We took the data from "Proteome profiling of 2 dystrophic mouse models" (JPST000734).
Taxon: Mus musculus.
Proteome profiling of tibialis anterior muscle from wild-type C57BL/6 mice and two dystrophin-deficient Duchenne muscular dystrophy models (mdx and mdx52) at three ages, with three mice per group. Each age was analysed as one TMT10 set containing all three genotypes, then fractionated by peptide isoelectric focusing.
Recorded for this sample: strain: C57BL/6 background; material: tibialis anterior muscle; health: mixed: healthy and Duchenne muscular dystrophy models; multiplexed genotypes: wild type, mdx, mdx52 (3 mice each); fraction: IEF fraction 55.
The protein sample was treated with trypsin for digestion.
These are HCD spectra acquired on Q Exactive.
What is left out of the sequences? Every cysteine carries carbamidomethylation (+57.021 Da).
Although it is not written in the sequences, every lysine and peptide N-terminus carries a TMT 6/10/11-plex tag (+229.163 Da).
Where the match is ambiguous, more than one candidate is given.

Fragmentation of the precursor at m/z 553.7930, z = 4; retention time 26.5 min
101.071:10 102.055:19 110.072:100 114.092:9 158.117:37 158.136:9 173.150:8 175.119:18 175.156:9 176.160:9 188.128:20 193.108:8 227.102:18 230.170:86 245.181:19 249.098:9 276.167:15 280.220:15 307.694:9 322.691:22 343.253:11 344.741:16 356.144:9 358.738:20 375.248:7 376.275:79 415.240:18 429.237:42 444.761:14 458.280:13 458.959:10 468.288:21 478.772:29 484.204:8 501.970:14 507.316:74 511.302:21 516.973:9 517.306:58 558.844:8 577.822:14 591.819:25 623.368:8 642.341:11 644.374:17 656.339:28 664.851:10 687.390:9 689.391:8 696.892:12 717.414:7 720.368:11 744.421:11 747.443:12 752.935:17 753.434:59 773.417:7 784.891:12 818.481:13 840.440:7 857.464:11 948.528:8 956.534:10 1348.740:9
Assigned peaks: y1+ +K (376.275) | y2+ +M (507.316) | y3+ +H (644.374) | y3++ (322.691) | y4+ +E (773.417) | b1+ +I (343.253) | b2+ +D (458.280) | b3++ +R (307.694) | b5+ +NE (857.464) | b5++ (429.237) | b6+ +V (956.534) | b6++ (478.772) | b8++ +PE (591.819) | b9++ +E (656.339) | b10++ +Q (720.368) | b11++ +E (784.891) | b5-NH3+ (840.440) | PE internal (227.102) | PEE internal (356.144) | PEEQ internal (484.204) | immonium Q (101.071) | immonium E (102.055) | immonium H (110.072) | tag ion (230.170)
Peptide: IDRNEVPEEQEHMK (prob. 0.99)
Modifications: only the fixed ones
Matched intensity: 52%
Bonds covered: 11 of 13
Protein match: 1-acyl-sn-glycerol-3-phosphate acyltransferase epsilon (Agpat5, Q9D1E8)
Position in protein: 266-279
Species: Mus musculus
Neutral mass: 2211.143 Da